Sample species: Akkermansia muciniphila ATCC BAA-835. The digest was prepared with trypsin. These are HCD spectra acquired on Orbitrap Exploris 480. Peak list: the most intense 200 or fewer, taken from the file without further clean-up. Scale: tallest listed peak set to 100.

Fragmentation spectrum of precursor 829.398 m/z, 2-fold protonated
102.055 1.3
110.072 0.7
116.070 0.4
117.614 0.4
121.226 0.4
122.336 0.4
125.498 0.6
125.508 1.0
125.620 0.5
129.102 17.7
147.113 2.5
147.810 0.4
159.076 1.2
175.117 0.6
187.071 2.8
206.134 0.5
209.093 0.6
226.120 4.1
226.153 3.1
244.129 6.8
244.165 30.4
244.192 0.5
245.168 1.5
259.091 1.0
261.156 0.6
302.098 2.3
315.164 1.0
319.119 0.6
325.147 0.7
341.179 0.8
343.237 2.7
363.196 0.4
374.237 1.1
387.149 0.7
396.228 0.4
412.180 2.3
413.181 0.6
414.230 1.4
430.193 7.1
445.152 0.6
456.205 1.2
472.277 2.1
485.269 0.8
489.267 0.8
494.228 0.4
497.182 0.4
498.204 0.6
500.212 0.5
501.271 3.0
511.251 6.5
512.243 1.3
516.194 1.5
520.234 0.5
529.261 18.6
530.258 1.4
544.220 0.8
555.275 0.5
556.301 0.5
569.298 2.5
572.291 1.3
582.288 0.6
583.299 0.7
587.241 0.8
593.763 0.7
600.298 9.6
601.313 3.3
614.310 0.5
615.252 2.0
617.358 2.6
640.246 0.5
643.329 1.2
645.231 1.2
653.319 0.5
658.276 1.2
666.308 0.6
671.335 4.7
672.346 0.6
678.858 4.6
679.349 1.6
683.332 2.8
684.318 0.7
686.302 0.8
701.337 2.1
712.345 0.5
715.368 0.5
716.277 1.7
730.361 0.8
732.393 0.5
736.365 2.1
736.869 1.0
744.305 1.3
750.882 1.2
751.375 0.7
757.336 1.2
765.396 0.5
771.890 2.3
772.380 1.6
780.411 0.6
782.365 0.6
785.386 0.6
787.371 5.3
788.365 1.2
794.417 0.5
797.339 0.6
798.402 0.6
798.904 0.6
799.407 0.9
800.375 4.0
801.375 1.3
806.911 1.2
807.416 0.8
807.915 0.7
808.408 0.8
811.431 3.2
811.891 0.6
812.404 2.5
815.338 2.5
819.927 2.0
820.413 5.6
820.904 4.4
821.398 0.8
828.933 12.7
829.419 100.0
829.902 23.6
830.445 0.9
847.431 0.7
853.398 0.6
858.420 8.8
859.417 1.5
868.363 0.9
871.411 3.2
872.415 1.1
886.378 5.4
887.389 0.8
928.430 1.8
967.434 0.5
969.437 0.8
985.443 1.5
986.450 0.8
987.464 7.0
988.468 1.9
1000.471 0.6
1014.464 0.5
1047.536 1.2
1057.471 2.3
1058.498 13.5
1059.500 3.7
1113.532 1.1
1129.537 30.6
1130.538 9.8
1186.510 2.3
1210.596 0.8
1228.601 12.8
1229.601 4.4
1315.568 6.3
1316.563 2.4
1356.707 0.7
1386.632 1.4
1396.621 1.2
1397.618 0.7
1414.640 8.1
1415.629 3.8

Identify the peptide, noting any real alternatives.
DADKVAAEAGEEEVPK (confidence 99%)

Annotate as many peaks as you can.
1129.537	y11
244.165	y2
529.261	b5
129.102	y1-H2O
1058.498	y10
1228.601	y12
1130.538	y11 isotope
600.298	b6
858.420	y8
1414.640	b14
430.193	b4
987.464	y9
244.129	internal DK
511.251	b5-H2O
1315.568	b13
787.371	y7
671.335	b7
678.858	y13++
1229.601	y12 isotope
800.375	b8
1059.500	y10 isotope
601.313	y5
871.411	b9
226.153	y2-H2O
187.071	b2
343.237	y3
147.113	y1
1316.563	b13 isotope
1186.510	b12
302.098	b3
412.180	b4-H2O
771.890	y15++
1057.471	b11
736.365	y14++
472.277	y4
988.468	y9 isotope
928.430	b10
772.380	a8
245.168	y2 isotope
859.417	y8 isotope
1386.632	a14
102.055	imm(E)
801.375	b8 isotope
159.076	a2
456.205	b10-NH3++
658.276	b13++
1396.621	b14-H2O
872.415	b9 isotope
315.164	internal ADK
736.869	y14++ isotope
259.091	internal EE
1210.596	y12-H2O
730.361	y6
387.149	internal EAGE
1356.707	y13
1397.618	b14-H2O isotope
583.299	y5-H2O
593.763	b12++
445.152	internal GEEE
782.365	b8-H2O
582.288	b6-H2O
413.181	b4-H2O isotope
853.398	b9-H2O
712.345	y6-H2O
520.234	b11-H2O++
653.319	b7-H2O
494.228	y9++